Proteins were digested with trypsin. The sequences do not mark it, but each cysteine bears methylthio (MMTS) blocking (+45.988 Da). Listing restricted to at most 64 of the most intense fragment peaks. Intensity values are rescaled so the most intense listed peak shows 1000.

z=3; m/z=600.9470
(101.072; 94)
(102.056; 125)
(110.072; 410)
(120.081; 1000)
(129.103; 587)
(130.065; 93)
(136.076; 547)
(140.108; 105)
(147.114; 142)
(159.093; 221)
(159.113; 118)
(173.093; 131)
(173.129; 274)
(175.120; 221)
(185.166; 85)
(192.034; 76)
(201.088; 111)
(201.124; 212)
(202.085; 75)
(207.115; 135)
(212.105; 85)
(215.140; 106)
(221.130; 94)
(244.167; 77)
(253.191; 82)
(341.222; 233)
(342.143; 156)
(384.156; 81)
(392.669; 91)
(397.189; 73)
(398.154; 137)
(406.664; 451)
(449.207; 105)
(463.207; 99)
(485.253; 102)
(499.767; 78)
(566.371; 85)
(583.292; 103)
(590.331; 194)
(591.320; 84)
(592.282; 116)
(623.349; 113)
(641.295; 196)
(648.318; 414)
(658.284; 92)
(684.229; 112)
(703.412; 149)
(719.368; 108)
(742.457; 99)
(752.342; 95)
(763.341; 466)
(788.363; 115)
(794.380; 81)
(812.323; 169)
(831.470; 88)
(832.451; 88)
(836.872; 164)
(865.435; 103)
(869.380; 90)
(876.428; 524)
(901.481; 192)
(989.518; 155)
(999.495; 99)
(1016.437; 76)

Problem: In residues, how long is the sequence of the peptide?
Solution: Its length is 14 residues.

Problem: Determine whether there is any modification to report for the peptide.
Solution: Nope.

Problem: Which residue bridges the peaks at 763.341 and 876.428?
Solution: With a residue mass of 113.084, leucine or isoleucine (L/I) matches the gap of 113.087.

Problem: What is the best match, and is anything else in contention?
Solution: KPGCHNEILDYFYR (very strong, 99%)

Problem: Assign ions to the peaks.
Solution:
m/z 102.056: imm E
m/z 110.072: imm H
m/z 120.081: imm F
m/z 136.076: imm Y
m/z 175.120: y1
m/z 342.143: b6^2
m/z 398.154: b7-17^2
m/z 406.664: b7^2
m/z 463.207: b8^2
m/z 485.253: y3
m/z 648.318: y4
m/z 684.229: internal PGCHNE
m/z 763.341: y5
m/z 812.323: b7
m/z 836.872: y13^2
m/z 876.428: y6
m/z 989.518: y7